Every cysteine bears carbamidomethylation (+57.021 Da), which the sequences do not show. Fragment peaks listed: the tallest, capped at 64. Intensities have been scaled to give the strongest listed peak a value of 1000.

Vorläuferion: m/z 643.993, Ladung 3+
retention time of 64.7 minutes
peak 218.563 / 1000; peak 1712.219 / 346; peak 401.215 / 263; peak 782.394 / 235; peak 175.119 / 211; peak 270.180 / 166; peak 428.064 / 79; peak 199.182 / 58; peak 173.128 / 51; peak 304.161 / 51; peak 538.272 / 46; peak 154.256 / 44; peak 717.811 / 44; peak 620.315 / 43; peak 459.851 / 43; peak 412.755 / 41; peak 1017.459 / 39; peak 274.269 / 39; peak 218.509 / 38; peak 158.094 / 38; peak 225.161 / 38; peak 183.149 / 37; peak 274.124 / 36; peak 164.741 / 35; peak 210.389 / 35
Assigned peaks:
y(1) 175.119
y(2) 304.161
y(3) 401.215
y(4) 538.272
y(6) 782.394
y(11)++ 717.811
b(3) 270.180
y(1)-NH3 158.094
Match: LGVLIDEFNM(+15.99)PFHPER (90%)
Modifications: oxidation on M10
Formula: C88H132N22O25S
Calculated monoisotopic mass: 1928.9455 Da
Backbone bonds with an ion: 7 of 15
Observed mass: 1928.957 Da

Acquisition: The sample originates from Drosophila melanogaster. Sample details: material: flight muscle. Peptides were generated by digestion with trypsin. Spectra from Q Exactive HF, fragmentation method HCD.